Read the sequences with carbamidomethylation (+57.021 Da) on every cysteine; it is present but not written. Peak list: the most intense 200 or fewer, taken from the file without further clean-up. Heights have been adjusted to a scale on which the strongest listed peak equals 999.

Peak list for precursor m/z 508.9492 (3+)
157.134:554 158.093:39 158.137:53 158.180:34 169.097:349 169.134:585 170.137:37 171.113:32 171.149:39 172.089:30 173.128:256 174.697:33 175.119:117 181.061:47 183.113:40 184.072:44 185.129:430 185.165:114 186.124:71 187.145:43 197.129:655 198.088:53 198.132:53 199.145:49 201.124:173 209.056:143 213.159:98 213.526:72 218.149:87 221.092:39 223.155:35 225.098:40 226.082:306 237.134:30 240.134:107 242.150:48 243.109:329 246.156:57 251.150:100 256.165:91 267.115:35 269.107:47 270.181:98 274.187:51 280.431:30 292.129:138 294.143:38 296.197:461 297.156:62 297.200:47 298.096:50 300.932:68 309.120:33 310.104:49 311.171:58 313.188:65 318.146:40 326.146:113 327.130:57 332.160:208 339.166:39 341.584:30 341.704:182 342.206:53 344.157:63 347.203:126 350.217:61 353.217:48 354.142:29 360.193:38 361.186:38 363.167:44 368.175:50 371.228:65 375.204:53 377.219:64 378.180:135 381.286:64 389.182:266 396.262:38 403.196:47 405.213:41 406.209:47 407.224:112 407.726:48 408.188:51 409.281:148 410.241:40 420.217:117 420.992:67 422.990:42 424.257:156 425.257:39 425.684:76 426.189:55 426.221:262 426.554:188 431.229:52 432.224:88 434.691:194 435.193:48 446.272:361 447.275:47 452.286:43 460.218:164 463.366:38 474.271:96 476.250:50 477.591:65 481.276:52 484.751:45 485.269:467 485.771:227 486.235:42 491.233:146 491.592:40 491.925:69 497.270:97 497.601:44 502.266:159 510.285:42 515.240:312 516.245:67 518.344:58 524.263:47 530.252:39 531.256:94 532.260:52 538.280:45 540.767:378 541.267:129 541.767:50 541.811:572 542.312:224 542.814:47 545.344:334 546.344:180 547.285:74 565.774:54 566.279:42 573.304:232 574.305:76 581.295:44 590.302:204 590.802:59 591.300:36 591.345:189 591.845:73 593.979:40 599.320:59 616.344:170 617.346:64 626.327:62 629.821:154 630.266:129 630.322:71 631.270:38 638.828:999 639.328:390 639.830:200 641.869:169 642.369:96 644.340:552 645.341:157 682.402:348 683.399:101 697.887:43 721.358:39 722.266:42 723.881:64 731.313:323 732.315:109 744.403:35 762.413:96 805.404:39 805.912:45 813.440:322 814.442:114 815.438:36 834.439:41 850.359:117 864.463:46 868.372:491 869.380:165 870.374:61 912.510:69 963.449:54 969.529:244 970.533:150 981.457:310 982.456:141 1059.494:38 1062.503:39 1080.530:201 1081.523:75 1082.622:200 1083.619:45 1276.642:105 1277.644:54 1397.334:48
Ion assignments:
  158.093 y1-17
  175.119 y1
  225.098 b2-18
  226.082 b2-17
  243.109 b2
  270.181 internal VLG
  326.146 b3-18
  327.130 b3-17
  341.704 y6(2+)
  342.206 y6(2+) iso1
  344.157 b3
  347.203 y3
  368.175 internal VMH
  371.228 internal TVLG
  407.224 y7(2+)
  407.726 y7(2+) iso1
  446.272 y4
  447.275 y4 iso1
  485.269 y9(2+)
  485.771 y9(2+) iso1
  541.811 y10(2+)
  542.312 y10(2+) iso1
  542.814 y10(2+) iso2
  545.344 y5
  546.344 y5 iso1
  591.345 y11(2+)
  591.845 y11(2+) iso1
  641.869 y12(2+)
  642.369 y12(2+) iso1
  682.402 y6
  813.440 y7
  814.442 y7 iso1
  912.510 y8
  969.529 y9
  970.533 y9 iso1
  1082.622 y10
  1083.619 y10 iso1
Possible sequences:
* NQTVLGVMHVVATR, 0.99
Monoisotopic mass: 1523.8242 Da; Cleavages seen: 11 of 13; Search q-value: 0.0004; Residues the ladder does not order: N1-Q2, A12-T13
Probably co-isolated: ALAPAYGIPVVLHTDHCAK (4+, m/z 509.02): b2 185.129, y2 218.149, b3 256.165, b4 353.217, y3 378.180, b5 424.257, y4 515.240, y5 630.266, b7 644.340, y6 731.313, y7 868.372, y8 981.457, y9 1080.530, y11 1276.642

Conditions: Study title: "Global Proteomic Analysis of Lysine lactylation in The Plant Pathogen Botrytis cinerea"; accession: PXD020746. Sample conditions: organism: Botrytis cinerea; strain: B05.10; material: mycelium; genotype: wild type; medium: YEPD; extract: anti-lactyllysine enriched tryptic peptides. Proteolysis: trypsin. Mass spectrometer Q Exactive HF, fragmentation HCD.